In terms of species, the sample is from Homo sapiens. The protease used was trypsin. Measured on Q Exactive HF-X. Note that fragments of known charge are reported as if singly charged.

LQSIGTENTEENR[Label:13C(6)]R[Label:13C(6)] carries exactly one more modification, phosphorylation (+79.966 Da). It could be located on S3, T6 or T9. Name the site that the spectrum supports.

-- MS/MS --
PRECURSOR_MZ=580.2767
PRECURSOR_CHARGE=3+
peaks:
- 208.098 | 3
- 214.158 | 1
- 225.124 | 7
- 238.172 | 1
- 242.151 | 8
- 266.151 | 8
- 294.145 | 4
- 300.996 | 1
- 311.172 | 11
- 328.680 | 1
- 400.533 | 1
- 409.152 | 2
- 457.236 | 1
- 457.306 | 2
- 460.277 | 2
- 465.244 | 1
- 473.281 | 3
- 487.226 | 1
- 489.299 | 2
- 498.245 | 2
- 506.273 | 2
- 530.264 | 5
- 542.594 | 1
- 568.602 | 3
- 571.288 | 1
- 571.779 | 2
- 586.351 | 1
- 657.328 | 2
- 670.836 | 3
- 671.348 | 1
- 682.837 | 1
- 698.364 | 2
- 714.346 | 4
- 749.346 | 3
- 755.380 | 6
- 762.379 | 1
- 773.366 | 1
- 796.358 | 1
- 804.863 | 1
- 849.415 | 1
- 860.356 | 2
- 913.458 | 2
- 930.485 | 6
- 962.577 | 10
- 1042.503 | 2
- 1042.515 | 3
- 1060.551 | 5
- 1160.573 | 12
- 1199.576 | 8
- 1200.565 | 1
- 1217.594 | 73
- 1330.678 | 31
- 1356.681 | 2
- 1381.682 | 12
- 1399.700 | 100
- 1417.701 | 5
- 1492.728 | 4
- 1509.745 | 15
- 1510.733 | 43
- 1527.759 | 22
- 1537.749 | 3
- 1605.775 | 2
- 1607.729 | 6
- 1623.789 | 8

It is on S3, making the peptide LQS[Phospho]IGTENTEENR[Label:13C(6)]R[Label:13C(6)]. S3, not T6, is consistent with y(9) at 1160.573, y(10) at 1217.594 and y(11) at 1330.678. Localization to S3 is in line with y(9) at 1160.573, y(10) at 1217.594 and y(11) at 1330.678; localization to T9 is not.

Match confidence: 0.99
Peak annotations: 1399.700 y(12)-H3PO4, 1217.594 y(10), 1330.678 y(11), 1527.759 y(13)-H3PO4, 1160.573 y(9), 311.172 b(3)-H3PO4, 242.151 b(2), 1199.576 y(10)-H2O, 225.124 b(2)-NH3, 1607.729 y(13)-H2O, 930.485 y(7), 530.264 y(8) 2+, 749.346 y(12) 2+, 698.364 y(5)-NH3, 913.458 y(7)-NH3, 657.328 y(11)-NH3 2+, 409.152 b(3), 571.779 y(9)-H2O 2+, 457.306 y(3), 1042.503 y(8)-NH3, 1200.565 y(10)-NH3, 804.863 y(13)-NH3 2+, 586.351 y(4), 457.236 y(7)-NH3 2+, 214.158 a(2)